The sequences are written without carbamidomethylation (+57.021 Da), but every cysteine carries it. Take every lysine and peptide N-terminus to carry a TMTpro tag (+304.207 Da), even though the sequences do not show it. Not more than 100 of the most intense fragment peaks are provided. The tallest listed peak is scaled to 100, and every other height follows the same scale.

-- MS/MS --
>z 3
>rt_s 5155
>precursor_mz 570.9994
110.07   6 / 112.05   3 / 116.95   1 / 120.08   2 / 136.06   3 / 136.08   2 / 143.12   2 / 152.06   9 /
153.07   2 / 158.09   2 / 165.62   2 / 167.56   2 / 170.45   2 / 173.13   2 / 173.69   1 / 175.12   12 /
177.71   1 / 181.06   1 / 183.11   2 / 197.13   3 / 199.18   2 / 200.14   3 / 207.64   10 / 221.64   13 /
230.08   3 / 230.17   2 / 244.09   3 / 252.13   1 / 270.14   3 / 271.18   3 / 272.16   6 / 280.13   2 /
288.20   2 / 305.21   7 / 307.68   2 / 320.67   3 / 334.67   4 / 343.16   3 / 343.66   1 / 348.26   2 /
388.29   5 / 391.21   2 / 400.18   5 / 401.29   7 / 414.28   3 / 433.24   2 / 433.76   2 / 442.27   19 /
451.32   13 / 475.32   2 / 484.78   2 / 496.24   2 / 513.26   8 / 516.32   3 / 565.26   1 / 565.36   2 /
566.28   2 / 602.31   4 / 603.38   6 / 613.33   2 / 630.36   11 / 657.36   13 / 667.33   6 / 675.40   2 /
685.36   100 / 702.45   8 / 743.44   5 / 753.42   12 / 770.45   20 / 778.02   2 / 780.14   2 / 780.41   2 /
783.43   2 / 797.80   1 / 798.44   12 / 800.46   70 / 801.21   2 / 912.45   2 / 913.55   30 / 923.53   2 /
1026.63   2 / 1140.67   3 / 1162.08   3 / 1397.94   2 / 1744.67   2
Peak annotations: Imm-H 110.07 | y1-NH3+ 158.09 | y1+ 175.12 | b1++ 221.64 | int ND 230.08 | int EN 244.09 | y2-NH3+ 271.18 | y2+ 288.20 | tag ion 305.21 | b3-NH3++ 334.67 | int IND 343.16 | b4-NH3++ 391.21 | int GIND 400.18 | y3+ 401.29 | a1+ 414.28 | b1+ 442.27 | b6++ 484.78 | y4+ 516.32 | y5-NH3+ 613.33 | y5+ 630.36 | a3+ 657.36 | b3+ 685.36 | y6+ 743.44 | a4+ 770.45 | y7-NH3+ 783.43 | b4+ 798.44 | y7+ 800.46 | y8+ 913.55 | y9+ 1026.63 | y10+ 1140.67
Shortlist:
  HENIIGINDIIR, 99%
PTMs: only the fixed ones; Chemical formula: C69[13C]7H128N20[15N]2O22; Calculated mass: 1709.9749 Da; Backbone bonds with an ion: 11 of 11; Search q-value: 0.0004; Source protein: Mitogen-activated protein kinase 1 (Mapk1, P63086); Protein's organism: Rattus norvegicus; Stretches of unproven order: none

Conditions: The sample derives from Rattus norvegicus. Recorded for this sample: material: hippocampus; time: young adult (8 weeks old at start); extract: phosphopeptide enrichment; tmt mix: ethanol gavage and water gavage rats; fraction: 10. Enzymatic digestion was performed using trypsin. Instrument used: Q Exactive HF.